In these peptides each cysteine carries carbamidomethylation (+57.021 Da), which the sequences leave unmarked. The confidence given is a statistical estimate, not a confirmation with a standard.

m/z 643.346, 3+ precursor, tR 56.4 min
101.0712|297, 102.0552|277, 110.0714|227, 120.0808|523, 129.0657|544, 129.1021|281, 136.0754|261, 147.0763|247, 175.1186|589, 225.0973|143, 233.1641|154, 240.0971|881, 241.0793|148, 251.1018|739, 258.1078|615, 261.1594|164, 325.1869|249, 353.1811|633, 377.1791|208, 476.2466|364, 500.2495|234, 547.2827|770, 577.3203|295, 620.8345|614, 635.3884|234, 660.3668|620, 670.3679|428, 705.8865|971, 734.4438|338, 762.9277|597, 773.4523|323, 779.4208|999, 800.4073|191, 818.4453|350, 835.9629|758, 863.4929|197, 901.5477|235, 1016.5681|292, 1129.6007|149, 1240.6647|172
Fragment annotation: 779.42 -> y14²⁺; 705.89 -> y13²⁺; 240.10 -> b2-H2O; 547.28 -> y5; 835.96 -> y15²⁺; 353.18 -> b3-H2O; 660.37 -> y6; 258.11 -> b2; 620.83 -> y11²⁺; 175.12 -> y1; 120.08 -> imm F; 670.37 -> y12²⁺; 476.25 -> y4; 773.45 -> y7; 101.07 -> imm Q; 577.32 -> y10²⁺; 1016.57 -> y9; 102.06 -> a1; 901.55 -> y8; 500.25 -> b4-H2O; 110.07 -> imm H; 377.18 -> y3; 1240.66 -> y11; 261.16 -> internal LF; 233.16 -> internal LF-CO; 241.08 -> b2-NH3; 225.10 -> internal SH
Interpretation: EQLFAVSHDKLLAVSDR (confident)
PTMs: none
Share of listed intensity explained: 73%
Cleavages seen: 14 of 16
Precursor neutral mass: 1927.016 Da
Order not shown by the fragments: E1-Q2, S15-D16

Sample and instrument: The material is from Homo sapiens. The sample: material: ejaculated spermatozoa. The proteins underwent trypsin digestion. Fragmentation = HCD.